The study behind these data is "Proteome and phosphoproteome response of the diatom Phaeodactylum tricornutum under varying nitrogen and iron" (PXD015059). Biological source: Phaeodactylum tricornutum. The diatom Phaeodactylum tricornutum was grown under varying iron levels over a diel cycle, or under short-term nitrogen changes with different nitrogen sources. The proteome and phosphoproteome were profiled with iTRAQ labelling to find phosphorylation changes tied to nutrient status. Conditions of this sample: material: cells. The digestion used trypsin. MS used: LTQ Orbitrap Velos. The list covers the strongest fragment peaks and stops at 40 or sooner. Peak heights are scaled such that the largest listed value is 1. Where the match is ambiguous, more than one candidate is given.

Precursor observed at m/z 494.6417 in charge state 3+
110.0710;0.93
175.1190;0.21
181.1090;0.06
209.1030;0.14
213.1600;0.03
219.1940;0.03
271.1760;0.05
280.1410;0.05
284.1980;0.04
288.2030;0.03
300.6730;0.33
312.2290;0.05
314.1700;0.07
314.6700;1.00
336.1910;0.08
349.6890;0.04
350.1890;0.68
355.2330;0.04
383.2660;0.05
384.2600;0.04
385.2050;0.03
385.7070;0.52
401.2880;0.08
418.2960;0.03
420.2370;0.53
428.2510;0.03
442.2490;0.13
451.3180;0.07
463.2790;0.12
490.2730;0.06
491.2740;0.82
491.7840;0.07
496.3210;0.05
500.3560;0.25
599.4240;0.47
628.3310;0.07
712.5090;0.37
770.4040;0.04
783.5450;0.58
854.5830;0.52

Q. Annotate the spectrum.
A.
y_1 +R: 175.1190
y_2 +L: 288.2030
y_3 +L: 401.2880
y_4 +V: 500.3560
y_5 +V: 599.4240
y_6 +I: 712.5090
y_7 +A: 783.5450
y_8 +A: 854.5830
y_9(2+) +H: 496.3210
b_1 +[iTRAQ8plex]-D: 420.2370
b_2 +A: 491.2740
b_3 +H: 628.3310
b_3(2+): 314.6700
b_4(2+) +A: 350.1890
b_5 +A: 770.4040
b_5(2+): 385.7070
b_6(2+) +I: 442.2490
b_7(2+) +V: 491.7840
y_2-17: 271.1760
y_3-17: 384.2600
a_2: 463.2790
internal-AH-28: 181.1090
internal-AH: 209.1030
internal-IV: 213.1600
internal-AHA: 280.1410
internal-AIV: 284.1980
internal-IVV: 312.2290
internal-AAIV: 355.2330
internal-AIVV: 383.2660
imm. H: 110.0710

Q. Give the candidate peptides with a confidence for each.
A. [iTRAQ8plex]-DAHAAIVVLLR [high]

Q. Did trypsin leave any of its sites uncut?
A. There are none.

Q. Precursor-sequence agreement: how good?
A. Calculated m/z 494.6417 implies an error of 0.0 ppm.